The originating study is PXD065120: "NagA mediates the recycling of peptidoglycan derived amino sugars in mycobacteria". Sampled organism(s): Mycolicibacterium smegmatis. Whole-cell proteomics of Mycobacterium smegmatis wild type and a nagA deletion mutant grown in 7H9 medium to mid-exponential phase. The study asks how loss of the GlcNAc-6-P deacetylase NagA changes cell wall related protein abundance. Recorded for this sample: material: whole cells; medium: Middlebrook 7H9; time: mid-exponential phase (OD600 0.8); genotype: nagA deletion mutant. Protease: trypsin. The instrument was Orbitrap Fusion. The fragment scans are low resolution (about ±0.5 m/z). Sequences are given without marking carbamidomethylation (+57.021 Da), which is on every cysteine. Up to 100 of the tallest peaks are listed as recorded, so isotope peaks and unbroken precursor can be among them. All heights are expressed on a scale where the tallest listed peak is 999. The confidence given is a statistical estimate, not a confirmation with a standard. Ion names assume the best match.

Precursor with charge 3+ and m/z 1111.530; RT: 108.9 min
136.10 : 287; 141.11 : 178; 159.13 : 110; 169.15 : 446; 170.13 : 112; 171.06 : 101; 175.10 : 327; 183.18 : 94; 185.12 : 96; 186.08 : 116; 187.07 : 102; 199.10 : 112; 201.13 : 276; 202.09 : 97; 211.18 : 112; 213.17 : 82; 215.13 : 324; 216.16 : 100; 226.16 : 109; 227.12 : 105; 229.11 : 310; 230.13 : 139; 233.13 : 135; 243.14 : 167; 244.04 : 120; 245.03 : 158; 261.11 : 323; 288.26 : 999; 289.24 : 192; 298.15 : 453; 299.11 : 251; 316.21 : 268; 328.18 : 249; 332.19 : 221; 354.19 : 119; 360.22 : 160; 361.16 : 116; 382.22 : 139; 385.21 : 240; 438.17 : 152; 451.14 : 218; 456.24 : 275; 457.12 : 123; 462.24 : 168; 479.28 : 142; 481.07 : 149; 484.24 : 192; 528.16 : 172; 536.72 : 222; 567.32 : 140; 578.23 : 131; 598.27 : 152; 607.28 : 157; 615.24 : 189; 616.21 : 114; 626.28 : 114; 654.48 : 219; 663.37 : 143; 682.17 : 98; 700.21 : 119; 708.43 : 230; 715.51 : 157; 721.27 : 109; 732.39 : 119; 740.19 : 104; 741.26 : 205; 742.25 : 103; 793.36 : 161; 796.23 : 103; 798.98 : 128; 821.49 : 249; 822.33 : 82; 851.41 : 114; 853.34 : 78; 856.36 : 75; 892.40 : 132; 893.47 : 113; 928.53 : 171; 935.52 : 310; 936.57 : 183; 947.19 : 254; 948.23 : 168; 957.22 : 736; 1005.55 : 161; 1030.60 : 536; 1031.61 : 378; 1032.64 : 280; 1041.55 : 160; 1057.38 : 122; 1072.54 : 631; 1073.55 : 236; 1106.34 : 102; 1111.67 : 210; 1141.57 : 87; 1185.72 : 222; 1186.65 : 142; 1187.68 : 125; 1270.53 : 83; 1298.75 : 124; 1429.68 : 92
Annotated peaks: 175.10 y1 | 288.26 y2 | 607.28 y5 | 708.43 y6 | 821.49 y7 | 935.52 y8 | 1072.54 y9 | 1185.72 y10 | 1298.75 y11 | 1429.68 y12 | 715.51 y12(2+) | 793.36 y14(2+) | 957.22 y17(2+) | 1106.34 y20(2+) | 261.11 b2 | 332.19 b3 | 479.28 b4 | 626.28 b5 | 741.26 b6 | 385.21 y3-H2O | 243.14 b2-H2O | 233.13 a2 | 136.10 Y immonium | 742.25 b6 iso1 | 822.33 y7 iso1 | 936.57 y8 iso1 | 1073.55 y9 iso1 | 1186.65 y10 iso1
Assignment: YPAFFDM[Oxidation]AYNALPDDGVMLLHNITGFDLR - firm, 99%
Mods: oxidation on M7
Monoisotopic mass: 3331.5682 Da
Matched intensity: 37%
Bonds covered: 18 of 28
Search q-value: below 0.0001
Taxon: Mycolicibacterium smegmatis